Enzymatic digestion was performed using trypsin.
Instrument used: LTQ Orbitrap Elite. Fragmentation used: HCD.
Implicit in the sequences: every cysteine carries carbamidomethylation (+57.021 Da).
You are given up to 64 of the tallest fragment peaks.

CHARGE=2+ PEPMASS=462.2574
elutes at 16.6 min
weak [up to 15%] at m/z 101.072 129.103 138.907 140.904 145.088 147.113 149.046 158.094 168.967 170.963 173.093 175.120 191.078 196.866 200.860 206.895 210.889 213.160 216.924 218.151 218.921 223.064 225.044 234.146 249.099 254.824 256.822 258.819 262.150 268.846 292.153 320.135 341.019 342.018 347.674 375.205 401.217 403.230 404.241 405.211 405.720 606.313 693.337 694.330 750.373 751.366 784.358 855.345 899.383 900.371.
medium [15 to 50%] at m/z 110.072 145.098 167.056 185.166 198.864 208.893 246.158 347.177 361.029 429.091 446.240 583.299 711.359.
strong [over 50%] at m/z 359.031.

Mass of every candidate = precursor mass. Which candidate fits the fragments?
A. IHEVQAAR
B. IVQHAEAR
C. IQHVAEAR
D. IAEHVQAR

Pick B, IVQHAEAR. Totals of matched b and y ions: 4 for A, 9 for B, 5 for C and 4 for D.

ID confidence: 99%
Identified fragments: y(5)+ 583.299 | y(6)+ 711.359 | a(2)+ 185.166 | immonium H 110.072 | y(4)+ 446.240 | y(2)+ 246.158 | y(6)-H2O++ 347.177 | immonium Q 101.072 | y(1)+ 175.120 | y(5)++ 292.153 | y(6)-NH3+ 694.330 | y(6)-NH3++ 347.674 | y(1)-NH3+ 158.094 | y(3)+ 375.205 | y(7)++ 405.720 | b(2)+ 213.160 | y(6)-H2O+ 693.337